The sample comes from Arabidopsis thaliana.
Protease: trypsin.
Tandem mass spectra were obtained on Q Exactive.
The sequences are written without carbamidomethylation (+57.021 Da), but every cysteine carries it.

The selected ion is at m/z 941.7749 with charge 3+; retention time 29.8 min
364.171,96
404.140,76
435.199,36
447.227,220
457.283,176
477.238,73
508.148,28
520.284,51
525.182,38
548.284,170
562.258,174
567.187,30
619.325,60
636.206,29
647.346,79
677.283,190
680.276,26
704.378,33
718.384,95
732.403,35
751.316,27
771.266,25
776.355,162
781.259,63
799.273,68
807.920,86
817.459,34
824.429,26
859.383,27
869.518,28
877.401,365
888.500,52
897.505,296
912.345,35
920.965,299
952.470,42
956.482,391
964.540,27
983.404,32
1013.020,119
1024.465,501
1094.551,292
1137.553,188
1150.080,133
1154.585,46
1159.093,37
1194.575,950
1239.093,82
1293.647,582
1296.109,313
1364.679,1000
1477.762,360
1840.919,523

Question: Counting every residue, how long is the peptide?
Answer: It has 26 residues.

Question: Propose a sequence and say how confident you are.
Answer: TMDCQYIAPEHIAVGLFTVDDGSAGR
Estimated confidence: 99%

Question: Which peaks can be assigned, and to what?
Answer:
447.227	y5
562.258	y6
677.283	y7
776.355	y8
877.401	y9
1024.465	y10
1137.553	y11
1194.575	y12
1293.647	y13
1364.679	y14
1477.762	y15
807.920	y16(2+)
1840.919	y18
920.965	y18(2+)
956.482	y19(2+)
1013.020	y20(2+)
1094.551	y21(2+)
1296.109	y24(2+)
508.148	b4
636.206	b5
799.273	b6
912.345	b7
983.404	b8
859.383	y9-H2O
1150.080	y22-NH3(2+)
781.259	b6-H2O
435.199	internal APEH
548.284	internal PEHIA
567.187	internal DCQY
647.346	internal PEHIAV